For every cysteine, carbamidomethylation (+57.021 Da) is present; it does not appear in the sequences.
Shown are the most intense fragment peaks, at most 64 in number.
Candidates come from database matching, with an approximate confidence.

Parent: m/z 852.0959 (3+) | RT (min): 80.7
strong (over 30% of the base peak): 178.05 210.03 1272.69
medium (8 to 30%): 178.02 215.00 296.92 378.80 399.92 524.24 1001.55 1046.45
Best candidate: REMAETAEAGHVASLQAADAEKLR (60%)
Assignments:
1001.55: y(9)
1272.69: y(12)
1046.45: b(10)

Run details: Species listed for the study: Leishmania tarentolae and Trypanosoma cruzi cruzi. The digesting enzyme was trypsin. Fragmentation by HCD; spectra measured on Q Exactive.